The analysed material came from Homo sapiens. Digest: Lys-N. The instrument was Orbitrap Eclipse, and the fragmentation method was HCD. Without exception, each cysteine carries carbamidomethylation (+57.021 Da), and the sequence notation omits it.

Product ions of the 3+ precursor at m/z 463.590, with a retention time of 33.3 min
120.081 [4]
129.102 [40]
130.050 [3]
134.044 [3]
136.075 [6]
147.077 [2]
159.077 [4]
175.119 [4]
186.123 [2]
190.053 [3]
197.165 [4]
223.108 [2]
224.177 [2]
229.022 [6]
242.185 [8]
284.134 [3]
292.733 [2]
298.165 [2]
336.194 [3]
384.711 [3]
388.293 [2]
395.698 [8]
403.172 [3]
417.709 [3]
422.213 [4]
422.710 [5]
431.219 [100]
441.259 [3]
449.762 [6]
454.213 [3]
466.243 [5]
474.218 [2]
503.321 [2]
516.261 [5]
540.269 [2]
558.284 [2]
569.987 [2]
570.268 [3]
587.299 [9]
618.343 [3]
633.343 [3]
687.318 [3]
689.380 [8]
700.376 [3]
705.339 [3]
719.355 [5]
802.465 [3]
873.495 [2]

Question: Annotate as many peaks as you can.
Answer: 242.185 -> y2-H2O; 336.194 -> y6-H2O++; 388.293 -> y3; 403.172 -> b3; 503.321 -> y4; 516.261 -> b4; 570.268 -> b5-NH3; 587.299 -> b5; 618.343 -> y5; 689.380 -> y6; 700.376 -> b6; 802.465 -> y7; 873.495 -> y8

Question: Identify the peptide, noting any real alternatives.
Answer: KNCLALADDKKL, probability 0.99

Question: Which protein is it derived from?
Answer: Core histone macro-H2A.1 (MACROH2A1, O75367), residues 292 to 303.

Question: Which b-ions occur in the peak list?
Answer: b3, b4, b5 and b6.

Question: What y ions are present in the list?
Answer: y3, y4, y5, y6, y7 and y8.